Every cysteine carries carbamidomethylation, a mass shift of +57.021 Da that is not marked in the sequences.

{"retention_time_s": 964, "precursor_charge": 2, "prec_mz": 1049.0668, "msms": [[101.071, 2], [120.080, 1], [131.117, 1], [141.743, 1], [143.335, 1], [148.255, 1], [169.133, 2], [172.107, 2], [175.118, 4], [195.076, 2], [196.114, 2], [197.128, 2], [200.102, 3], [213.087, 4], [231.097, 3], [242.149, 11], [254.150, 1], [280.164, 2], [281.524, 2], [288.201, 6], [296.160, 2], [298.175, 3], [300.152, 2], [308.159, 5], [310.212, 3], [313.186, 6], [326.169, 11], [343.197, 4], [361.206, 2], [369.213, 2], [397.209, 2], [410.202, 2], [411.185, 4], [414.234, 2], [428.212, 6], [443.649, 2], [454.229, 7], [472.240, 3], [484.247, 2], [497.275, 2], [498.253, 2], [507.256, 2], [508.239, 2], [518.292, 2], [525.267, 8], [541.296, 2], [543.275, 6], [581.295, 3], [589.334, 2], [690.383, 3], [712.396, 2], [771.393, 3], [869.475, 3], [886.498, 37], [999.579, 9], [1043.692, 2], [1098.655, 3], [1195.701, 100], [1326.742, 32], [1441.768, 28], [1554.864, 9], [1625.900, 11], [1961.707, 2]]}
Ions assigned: 175.118 (y1 +R) | 288.201 (y2 +I) | 518.292 (y4 +TE) | 589.334 (y5 +A) | 690.383 (y6 +T) | 886.498 (y8 +PV) | 999.579 (y9 +L) | 1098.655 (y10 +V) | 1195.701 (y11 +P) | 1326.742 (y12 +M) | 1441.768 (y13 +D) | 1554.864 (y14 +L) | 1625.900 (y15 +A) | 231.097 (b2 +ET) | 472.240 (b4 +LQ) | 543.275 (b5 +A) | 771.393 (b7 +LD) | 869.475 (y8-NH3) | 213.087 (b2-H2O) | 326.169 (b3-H2O) | 454.229 (b4-H2O) | 525.267 (b5-H2O) | 169.133 (int(PV-CO)) | 172.107 (int(QA-CO)) | 197.128 (int(PV)) | 200.102 (int(QA)) | 242.149 (int(LQ)) | 280.164 (int(PVT-H2O)) | 298.175 (int(PVT)) | 310.212 (int(PVL)) | 313.186 (int(LQA)) | 343.197 (int(TLQ)) | 369.213 (int(PVTA)) | 414.234 (int(TLQA)) | 428.212 (int(QALD)) | 101.071 (Q immonium)
Top hit: ETLQALDMPVLPVTATEIR
Match probability: 99%
Other possibilities: none
Modifications: none; Error: +0.1 ppm; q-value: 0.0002; Neutral mass: 2096.119 Da; Order not shown by the fragments: E1-T2, L3-Q4, P12-V13, T16-E17

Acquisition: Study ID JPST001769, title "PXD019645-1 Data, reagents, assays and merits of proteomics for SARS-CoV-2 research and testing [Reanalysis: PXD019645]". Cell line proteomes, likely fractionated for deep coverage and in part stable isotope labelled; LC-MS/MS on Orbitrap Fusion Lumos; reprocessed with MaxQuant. The enzyme used for digestion was trypsin. Acquisition instrument: Orbitrap Fusion Lumos.